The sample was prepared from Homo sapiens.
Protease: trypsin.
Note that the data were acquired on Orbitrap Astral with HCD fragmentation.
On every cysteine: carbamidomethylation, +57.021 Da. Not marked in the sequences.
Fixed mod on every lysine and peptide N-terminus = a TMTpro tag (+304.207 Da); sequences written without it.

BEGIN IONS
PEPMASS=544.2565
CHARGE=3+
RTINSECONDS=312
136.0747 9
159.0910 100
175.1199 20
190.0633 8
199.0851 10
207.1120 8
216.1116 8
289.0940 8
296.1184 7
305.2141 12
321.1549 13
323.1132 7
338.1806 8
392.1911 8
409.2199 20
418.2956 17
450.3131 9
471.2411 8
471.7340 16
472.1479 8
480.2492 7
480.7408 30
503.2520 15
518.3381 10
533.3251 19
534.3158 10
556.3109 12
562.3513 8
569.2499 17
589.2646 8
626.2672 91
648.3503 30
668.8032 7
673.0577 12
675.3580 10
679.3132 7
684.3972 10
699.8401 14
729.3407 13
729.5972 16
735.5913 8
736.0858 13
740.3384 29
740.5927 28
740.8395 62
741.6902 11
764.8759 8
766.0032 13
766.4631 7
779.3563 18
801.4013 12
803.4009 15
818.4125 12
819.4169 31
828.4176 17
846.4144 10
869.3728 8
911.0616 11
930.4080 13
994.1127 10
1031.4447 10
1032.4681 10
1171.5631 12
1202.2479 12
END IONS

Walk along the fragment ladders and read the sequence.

Precursor record: m/z 544.2565 | charge 3+ | neutral mass 1629.748 Da.

y ladder (C-terminus first), start = water + proton (19.018):
y1 175.1199: +156.1021 = R
y2 338.1806: +163.0607 = Y
y3 409.2199: +71.0393 = A
y4 569.2499: +160.0300 = C(+57.02)
y5 626.2672: +57.0173 = G
y7 869.3728: +243.1056 = a gap that fits G + W (order open)
From the final y ion to the whole peptide (MH+): 761.38 = an unassigned stretch

The b-ion series, read from the N-terminus, with a start of 1.007 (one proton):
b1 418.2956: +417.2883 = L/I with the terminal +304.21
b2 533.3251: +115.0295 = D
b3 648.3503: +115.0252 = D
b5 819.4169: +171.0666 = a gap that fits G + N (order open)

Across the two ladders, b 648.3503 to the complement of y 869.3728: 114.04 = N
Across the two ladders, b 819.4169 to the complement of y 869.3728: 57.03 = G
Across the two ladders, b 819.4169 to the complement of y 626.2672: 186.08 = W

The matched peptide is IDDNGWGCAYR, calculated mass 1629.753 Da. Caveat: nothing in these steps tells L from I.

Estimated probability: 0.99
Explained peaks: {"175.1199": "y1", "338.1806": "y2", "409.2199": "y3", "569.2499": "y4", "626.2672": "y5", "869.3728": "y7", "418.2956": "b1", "533.3251": "b2", "648.3503": "b3", "819.4169": "b5", "321.1549": "y2-NH3", "392.1911": "y3-NH3", "801.4013": "b5-H2O", "289.0940": "internal GCA", "136.0747": "imm(Y)", "159.0910": "imm(W)", "305.2141": "whole tag"}